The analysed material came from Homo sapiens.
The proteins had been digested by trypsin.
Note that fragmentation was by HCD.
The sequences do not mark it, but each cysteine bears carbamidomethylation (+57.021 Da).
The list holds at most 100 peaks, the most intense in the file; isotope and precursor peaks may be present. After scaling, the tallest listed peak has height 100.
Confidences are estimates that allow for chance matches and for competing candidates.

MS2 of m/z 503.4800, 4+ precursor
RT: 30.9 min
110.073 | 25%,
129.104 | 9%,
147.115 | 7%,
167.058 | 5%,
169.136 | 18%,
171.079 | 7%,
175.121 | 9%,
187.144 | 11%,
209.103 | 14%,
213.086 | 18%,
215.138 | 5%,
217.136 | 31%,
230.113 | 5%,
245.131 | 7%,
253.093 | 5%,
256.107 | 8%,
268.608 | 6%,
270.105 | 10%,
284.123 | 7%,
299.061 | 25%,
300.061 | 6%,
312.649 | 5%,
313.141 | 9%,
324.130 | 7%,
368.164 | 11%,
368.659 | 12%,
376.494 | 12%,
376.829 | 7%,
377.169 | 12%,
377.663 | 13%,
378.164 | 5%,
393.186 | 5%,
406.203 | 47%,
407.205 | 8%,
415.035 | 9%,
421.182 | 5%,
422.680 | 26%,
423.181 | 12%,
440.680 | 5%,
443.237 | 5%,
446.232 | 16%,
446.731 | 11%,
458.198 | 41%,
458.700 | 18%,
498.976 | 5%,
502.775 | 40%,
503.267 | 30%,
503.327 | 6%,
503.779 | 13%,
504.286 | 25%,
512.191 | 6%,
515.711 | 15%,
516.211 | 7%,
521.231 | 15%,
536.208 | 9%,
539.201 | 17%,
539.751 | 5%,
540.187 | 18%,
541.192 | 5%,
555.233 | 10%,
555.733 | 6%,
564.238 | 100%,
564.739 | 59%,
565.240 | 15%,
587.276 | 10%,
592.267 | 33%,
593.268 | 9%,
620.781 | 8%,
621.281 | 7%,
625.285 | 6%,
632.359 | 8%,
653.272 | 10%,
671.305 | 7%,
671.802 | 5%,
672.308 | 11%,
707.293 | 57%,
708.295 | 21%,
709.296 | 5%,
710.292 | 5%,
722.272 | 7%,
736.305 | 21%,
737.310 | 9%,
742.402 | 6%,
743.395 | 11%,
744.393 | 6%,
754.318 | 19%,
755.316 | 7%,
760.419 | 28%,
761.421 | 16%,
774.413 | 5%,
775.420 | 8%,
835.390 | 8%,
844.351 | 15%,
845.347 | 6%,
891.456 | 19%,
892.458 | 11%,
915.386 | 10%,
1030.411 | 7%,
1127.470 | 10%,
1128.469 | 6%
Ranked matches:
#1 QSGM[Oxidation]HLTLPDAHDADSGSR: near certain
PTMs: oxidation on M4
Calculated mass: 2009.8861 Da
Precursor mass error: +2.4 ppm
Bonds covered: 11 of 18
Protein match: Tetratricopeptide repeat protein 7A (TTC7A, Q9ULT0)
Protein positions: 657-675
Protein's organism: Homo sapiens
Neutral mass: 2009.891 Da
Residues the ladder does not order: Q1-L6, S16-S18
Interpreted peaks: 175.121 -> y1, 187.144 -> internal LT-CO, 209.103 -> internal AH, 213.086 -> internal PD, 215.138 -> internal LT, 253.093 -> internal HD, 270.105 -> b5-H2O(2+), 284.123 -> internal PDA, 324.130 -> internal DAH, 376.494 -> y11(3+), 376.829 -> y11(3+) isotope, 377.169 -> b7-H2O(2+), 377.663 -> b7-NH3(2+), 378.164 -> b7-NH3(2+) isotope, 406.203 -> y4, 407.205 -> y4 isotope, 421.182 -> internal PDAH, 422.680 -> y8(2+), 423.181 -> y8(2+) isotope, 458.198 -> y9(2+), 458.700 -> y9(2+) isotope, 498.976 -> precursor-H2O(4+), 515.711 -> y10(2+), 516.211 -> y10(2+) isotope, 521.231 -> y5, 536.208 -> internal PDAHD, 539.201 -> b5-H2O, 539.751 -> b10-H2O(2+), 540.187 -> b5-NH3, 541.192 -> b5-NH3 isotope, 555.233 -> y11-H2O(2+), 555.733 -> y11-H2O(2+) isotope, 564.238 -> y11(2+), 564.739 -> y11(2+) isotope, 565.240 -> y11(2+) 2nd isotope, 592.267 -> y6, 593.268 -> y6 isotope, 620.781 -> y12(2+), 621.281 -> y12(2+) isotope, 653.272 -> b6-NH3, 671.305 -> y13(2+), 671.802 -> y13(2+) isotope, 707.293 -> y7, 708.295 -> y7 isotope, 709.296 -> y7 2nd isotope, 754.318 -> b7-NH3, 755.316 -> b7-NH3 isotope, 844.351 -> y8, 845.347 -> y8 isotope, 915.386 -> y9, 1030.411 -> y10, 1127.470 -> y11, 1128.469 -> y11 isotope